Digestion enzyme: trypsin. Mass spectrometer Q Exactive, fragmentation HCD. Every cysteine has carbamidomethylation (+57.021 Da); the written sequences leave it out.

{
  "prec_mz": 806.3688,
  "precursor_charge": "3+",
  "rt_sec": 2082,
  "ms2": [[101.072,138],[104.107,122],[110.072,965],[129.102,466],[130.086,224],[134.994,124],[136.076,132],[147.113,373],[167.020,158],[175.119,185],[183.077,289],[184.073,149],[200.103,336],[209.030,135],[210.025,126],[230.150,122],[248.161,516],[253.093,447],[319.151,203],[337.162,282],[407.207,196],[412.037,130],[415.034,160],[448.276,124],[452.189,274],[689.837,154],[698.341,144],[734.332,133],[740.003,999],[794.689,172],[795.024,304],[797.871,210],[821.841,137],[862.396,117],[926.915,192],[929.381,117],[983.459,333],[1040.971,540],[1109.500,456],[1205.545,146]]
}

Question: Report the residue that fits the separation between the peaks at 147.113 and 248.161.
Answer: Delta = 101.048; match: threonine (T) (residue mass 101.048).

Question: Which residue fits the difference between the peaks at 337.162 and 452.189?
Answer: Gap: 115.027 | Match: aspartate (D) | Residue mass: 115.027

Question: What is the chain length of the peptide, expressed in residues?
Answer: The peptide is 21 residues long.

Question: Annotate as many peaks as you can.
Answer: 147.113 -> y1, 248.161 -> y2, 448.276 -> y4, 689.837 -> y12^2, 797.871 -> y14^2, 862.396 -> y15^2, 926.915 -> y16^2, 983.459 -> y17^2, 1040.971 -> y18^2, 1109.500 -> y19^2, 740.003 -> y19^3, 200.103 -> b2, 337.162 -> b3, 452.189 -> b4, 129.102 -> y1-H2O, 130.086 -> y1-NH3, 230.150 -> y2-H2O, 183.077 -> b2-NH3, 319.151 -> b3-H2O, 253.093 -> internal HD, 101.072 -> imm(Q), 110.072 -> imm(H)

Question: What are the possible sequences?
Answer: AQHDLEESEERADMAEQSLTK (99%)